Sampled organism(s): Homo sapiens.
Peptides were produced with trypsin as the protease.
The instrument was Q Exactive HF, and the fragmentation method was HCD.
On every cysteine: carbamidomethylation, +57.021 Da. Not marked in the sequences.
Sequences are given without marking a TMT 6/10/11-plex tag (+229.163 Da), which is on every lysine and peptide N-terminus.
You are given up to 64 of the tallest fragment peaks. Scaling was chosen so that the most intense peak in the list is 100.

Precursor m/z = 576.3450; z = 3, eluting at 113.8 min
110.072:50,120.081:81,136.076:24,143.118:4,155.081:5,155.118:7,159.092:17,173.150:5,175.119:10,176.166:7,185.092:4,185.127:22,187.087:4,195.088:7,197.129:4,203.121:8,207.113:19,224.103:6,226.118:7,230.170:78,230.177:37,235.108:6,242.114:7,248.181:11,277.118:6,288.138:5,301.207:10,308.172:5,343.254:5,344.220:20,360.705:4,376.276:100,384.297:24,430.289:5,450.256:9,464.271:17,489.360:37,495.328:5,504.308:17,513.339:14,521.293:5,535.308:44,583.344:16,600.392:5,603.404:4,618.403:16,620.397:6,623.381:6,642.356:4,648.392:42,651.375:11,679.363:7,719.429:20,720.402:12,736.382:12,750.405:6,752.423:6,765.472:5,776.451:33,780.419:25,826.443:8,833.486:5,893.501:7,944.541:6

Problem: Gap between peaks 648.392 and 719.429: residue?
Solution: Measured gap 71.037 versus residue mass 71.037: a match to alanine (A).

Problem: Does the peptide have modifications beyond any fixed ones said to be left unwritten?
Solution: No reportable modification.

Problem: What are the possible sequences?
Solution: AYALAGVSFEIK (99%)

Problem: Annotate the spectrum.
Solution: 120.08 [imm F]; 136.08 [imm Y]; 185.13 [internal AL]; 207.11 [internal YA-CO]; 230.17 [whole tag]; 235.11 [internal YA]; 277.12 [internal FE]; 301.21 [b1]; 376.28 [y1]; 464.27 [b2]; 489.36 [y2]; 535.31 [b3]; 600.39 [y3-H2O]; 618.40 [y3]; 620.40 [a4]; 648.39 [b4]; 719.43 [b5]; 765.47 [y4]; 776.45 [b6]; 944.54 [b8-H2O]